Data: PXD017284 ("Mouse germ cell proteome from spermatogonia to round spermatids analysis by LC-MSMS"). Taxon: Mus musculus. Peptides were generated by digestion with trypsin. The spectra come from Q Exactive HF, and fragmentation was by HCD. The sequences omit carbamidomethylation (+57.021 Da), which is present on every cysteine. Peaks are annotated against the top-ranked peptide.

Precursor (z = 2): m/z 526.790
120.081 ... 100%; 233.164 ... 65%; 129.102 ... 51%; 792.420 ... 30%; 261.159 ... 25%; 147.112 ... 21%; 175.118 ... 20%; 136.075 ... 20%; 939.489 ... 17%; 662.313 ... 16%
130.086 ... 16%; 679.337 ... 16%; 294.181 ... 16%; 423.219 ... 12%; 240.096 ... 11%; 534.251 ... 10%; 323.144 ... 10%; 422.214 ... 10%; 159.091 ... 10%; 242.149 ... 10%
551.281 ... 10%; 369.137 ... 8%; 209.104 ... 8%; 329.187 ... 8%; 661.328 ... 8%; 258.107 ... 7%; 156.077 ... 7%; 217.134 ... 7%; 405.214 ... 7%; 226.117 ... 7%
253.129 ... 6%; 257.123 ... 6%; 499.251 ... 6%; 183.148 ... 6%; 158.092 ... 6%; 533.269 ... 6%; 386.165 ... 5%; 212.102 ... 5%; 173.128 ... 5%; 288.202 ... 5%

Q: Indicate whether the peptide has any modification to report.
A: No, none.

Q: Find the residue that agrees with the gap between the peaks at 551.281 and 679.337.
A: Between the peaks lies a gap of 128.056, matching glutamine (Q), for which the residue mass is 128.059.

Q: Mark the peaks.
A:
* 147.112 = y1 +K
* 294.181 = y2 +F
* 423.219 = y3 +E
* 551.281 = y4 +Q
* 679.337 = y5 +Q
* 792.420 = y6 +I
* 939.489 = y7 +F
* 261.159 = b2 +IF
* 129.102 = y1-18
* 130.086 = y1-17
* 405.214 = y3-18
* 533.269 = y4-18
* 534.251 = y4-17
* 661.328 = y5-18
* 662.313 = y5-17
* 233.164 = a2
* 240.096 = internal QE-18
* 242.149 = internal IQ
* 257.123 = internal QQ
* 258.107 = internal QE
* 386.165 = internal QQE
* 499.251 = internal IQQE
* 120.081 = F immonium

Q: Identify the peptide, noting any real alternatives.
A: IFIQQEFK
Probability: 99%

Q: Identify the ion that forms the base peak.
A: At m/z 120.081: F immonium, corresponding to the immonium ion of phenylalanine.

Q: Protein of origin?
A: Tripartite motif-containing protein 44 (Trim44, Q9QXA7), residues 259 to 266.